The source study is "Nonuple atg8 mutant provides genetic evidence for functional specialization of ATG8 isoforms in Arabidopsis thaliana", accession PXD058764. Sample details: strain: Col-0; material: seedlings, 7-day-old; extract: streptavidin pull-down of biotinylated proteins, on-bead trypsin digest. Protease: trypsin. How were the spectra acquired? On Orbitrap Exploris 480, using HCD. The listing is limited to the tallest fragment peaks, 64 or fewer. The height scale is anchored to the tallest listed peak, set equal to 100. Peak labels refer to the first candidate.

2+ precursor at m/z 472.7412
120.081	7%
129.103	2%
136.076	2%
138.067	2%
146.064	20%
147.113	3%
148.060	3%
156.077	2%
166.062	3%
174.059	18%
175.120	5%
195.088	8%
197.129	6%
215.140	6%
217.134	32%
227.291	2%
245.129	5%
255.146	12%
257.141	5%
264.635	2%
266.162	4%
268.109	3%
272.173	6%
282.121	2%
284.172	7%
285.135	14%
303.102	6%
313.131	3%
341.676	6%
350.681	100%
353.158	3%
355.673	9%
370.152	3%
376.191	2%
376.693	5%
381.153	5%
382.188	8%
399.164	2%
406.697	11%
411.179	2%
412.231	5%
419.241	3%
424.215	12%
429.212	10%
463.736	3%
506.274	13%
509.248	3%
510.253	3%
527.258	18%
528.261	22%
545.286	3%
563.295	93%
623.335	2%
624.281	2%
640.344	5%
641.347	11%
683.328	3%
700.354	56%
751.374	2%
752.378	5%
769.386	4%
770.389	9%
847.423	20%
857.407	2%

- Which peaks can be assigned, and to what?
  {"y1 +R": 175.12, "y2 +P": 272.17, "y3 +F": 419.24, "y4 +S": 506.27, "y5 +G": 563.30, "y6 +H": 700.35, "y6++": 350.68, "y7 +F": 847.42, "y7++": 424.22, "b2 +PF": 245.13, "b3 +H": 382.19, "y2-NH3": 255.15, "y5-H2O": 545.29, "y6-NH3": 683.33, "y6-H2O++": 341.68, "a2": 217.13, "precursor-H2O++": 463.74, "HG internal": 195.09, "FH-CO internal": 257.14, "HGS internal": 282.12, "FH internal": 285.14, "imm F": 120.08}

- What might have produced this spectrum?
  PFHGSFPR, probability 0.99

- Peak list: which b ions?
  b2 and b3.

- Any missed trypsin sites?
  No.

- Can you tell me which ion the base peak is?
  m/z 350.681: y6++, the last 6 residues (HGSFPR), charge 2+.

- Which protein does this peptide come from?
  Acetyl-CoA carboxylase 1 (ACC1, Q38970), residues 756 to 763; number of other genes with the same peptide: 3.